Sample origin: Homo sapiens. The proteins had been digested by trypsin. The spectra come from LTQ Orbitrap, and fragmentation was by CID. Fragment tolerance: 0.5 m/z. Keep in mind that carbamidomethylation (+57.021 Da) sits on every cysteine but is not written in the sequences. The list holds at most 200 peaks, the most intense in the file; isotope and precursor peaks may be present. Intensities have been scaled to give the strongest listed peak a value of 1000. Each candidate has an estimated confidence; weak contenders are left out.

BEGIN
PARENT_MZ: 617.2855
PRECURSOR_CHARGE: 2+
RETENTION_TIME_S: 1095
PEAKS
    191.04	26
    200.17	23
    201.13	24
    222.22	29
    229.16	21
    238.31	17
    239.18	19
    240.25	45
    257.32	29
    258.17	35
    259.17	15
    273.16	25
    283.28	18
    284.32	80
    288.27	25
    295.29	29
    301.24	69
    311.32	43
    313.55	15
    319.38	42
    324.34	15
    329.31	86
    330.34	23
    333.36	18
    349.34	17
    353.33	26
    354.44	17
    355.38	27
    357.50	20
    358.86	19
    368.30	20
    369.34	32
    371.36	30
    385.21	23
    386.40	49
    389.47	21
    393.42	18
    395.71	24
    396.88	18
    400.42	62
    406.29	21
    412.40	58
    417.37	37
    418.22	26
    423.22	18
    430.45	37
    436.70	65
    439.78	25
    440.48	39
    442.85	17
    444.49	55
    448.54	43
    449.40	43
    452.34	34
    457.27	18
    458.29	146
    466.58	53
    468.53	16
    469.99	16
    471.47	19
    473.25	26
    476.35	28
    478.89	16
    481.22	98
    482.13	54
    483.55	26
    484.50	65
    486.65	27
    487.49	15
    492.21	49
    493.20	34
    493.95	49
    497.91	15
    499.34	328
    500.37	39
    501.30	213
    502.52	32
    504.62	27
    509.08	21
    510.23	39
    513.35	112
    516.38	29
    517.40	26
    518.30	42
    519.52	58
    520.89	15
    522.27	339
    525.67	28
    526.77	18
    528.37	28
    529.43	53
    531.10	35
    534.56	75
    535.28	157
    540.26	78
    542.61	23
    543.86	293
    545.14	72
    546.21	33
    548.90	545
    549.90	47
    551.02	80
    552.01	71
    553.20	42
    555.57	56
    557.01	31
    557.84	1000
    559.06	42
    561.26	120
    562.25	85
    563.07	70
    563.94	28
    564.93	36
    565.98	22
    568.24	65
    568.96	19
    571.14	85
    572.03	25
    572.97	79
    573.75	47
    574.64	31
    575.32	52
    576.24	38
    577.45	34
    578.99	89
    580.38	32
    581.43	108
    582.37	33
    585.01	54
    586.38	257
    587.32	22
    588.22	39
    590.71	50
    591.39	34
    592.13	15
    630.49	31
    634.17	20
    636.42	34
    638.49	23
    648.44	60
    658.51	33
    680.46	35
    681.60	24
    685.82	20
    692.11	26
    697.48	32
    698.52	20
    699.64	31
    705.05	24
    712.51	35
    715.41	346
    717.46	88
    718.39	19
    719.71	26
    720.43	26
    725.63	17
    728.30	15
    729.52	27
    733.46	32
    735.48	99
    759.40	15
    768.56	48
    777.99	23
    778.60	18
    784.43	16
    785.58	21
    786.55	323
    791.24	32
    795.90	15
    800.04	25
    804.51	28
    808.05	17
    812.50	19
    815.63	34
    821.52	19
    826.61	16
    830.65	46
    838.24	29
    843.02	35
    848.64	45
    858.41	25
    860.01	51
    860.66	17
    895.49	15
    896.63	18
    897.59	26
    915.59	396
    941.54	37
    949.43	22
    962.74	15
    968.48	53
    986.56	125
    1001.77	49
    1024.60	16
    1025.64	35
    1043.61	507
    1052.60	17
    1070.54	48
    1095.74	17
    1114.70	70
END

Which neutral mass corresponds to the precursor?
Subtract 1.00728 from the m/z and multiply the result by 2: 1232.556 Da.

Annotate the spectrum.
735.48 is y7; 257.32 is b2 +KQ; 386.40 is b3 +E; 499.34 is b4 +L; 586.38 is b5 +S; 715.41 is b6 +E; 786.55 is b7 +A; 915.59 is b8 +E; 458.29 is b8^2; 1043.61 is b9 +Q; 522.27 is b9^2; 1114.70 is b10 +A; 557.84 is b10^2; 501.30 is y5-18; 717.46 is y7-18; 240.25 is b2-17; 368.30 is b3-18; 369.34 is b3-17; 697.48 is b6-18; 513.35 is b9-18^2; 500.37 is b4 M+1; 587.32 is b5 M+1

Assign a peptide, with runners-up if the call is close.
KQELSEAEQAT (99%)

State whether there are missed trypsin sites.
1; cleavage was missed after K1.

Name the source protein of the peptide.
Complement C3 (C3, P01024), residues 428 to 438.